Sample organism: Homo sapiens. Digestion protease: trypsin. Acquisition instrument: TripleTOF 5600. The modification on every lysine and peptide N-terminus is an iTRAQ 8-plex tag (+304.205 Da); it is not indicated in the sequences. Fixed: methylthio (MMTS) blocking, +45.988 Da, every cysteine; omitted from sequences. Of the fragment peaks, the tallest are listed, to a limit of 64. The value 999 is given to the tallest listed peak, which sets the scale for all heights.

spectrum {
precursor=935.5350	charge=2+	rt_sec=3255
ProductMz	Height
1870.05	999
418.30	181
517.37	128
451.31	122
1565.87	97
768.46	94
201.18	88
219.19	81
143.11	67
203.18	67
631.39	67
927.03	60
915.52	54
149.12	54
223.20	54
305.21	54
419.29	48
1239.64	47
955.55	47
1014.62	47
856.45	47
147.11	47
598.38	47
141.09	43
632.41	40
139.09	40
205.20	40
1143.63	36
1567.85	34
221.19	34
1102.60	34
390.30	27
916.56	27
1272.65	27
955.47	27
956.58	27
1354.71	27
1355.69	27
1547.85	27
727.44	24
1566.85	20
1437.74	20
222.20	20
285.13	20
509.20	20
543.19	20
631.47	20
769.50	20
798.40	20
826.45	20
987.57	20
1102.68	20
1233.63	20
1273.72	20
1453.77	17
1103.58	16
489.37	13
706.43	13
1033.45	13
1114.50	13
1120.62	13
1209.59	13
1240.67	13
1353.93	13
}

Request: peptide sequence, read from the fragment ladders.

The precursor sits at m/z 935.5350 with charge 2+, so the neutral mass is 1869.055 Da.

From the C-terminus, the y series, with water plus one proton (19.018) as its origin:
y1 451.31: +432.29 = K(+304.21)
y2 598.38: +147.07 = F
y3 727.44: +129.06 = E
y5 955.55: +228.11 = a gap that may be D + L/I, or E + V, or M + P (this step gives no order)
y6 1102.60: +147.05 = F
y7 1239.64: +137.04 = H
Step from the last y ion to MH+: 630.42 = a gap, not read here

b series, read from the N-terminus, starting from a proton (1.007):
b1 418.30: +417.29 = L/I with the terminal +304.21
b2 517.37: +99.07 = V
b3 631.39: +114.02 = N
b4 768.46: +137.07 = H
b5 915.52: +147.06 = F
b7 1143.63: +228.11 = a gap that may be D + L/I, or E + V, or M + P (this step gives no order)
Spacing between the final b ion and MH+ minus water: 708.42 = a gap, not read here

That gives LVNHF[228.11 Da]EFK; these steps do not settle the rest. L is written for L/I.

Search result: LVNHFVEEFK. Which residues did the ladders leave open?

228.11: VE, 228.111 by calculation
The whole peptide comes to 1869.061 Da, against 1869.055 measured.

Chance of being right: 99%
Matched peaks:
ion	m/z
y1	451.31
y2	598.38
y3	727.44
y5	955.55
y6	1102.60
y7	1239.64
b1	418.30
b2	517.37
b3	631.39
b4	768.46
b5	915.52
b6	1014.62
b7	1143.63
a1	390.30
a2	489.37
parent-NH3^2+	927.03
parent	1870.05
whole tag	305.21